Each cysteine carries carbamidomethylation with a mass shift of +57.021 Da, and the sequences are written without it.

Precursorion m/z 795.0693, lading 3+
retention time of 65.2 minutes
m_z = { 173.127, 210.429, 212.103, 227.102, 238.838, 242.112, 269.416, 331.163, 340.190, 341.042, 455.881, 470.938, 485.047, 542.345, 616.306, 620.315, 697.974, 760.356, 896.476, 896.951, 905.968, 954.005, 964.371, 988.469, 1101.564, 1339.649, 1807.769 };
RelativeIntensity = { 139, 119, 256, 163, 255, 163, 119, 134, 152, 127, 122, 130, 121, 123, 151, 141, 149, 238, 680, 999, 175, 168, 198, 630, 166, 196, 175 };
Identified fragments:
b3-H2O+ 212.103
int. GSP 242.112
b4+ 331.163
int. PEL 340.190
y5+ 616.306
y7+ 760.356
y16++ 896.476
y9+ 988.469
y10+ 1101.564
y12+ 1339.649
Leading candidate: ASATFNPELITHILDGSPENTR
Confidence: 90%
Modifications: none
Chemical formula: C103H163N29O36
Calculated mass: 2382.1816 Da
Explained intensity: 45%
Cleavages seen: 7 of 21
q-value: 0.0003
Protein: Peroxisomal acyl-coenzyme A oxidase 1 (Acox1, P07872)
Protein positions: 10-31
Protein's organism: Rattus norvegicus

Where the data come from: Organism: Rattus norvegicus. Conditions of this sample: treatment: vehicle (DMSO); dose: 0 µM (1% DMSO); time: 24 h. The proteins underwent trypsin digestion. The instrument used was Q Exactive.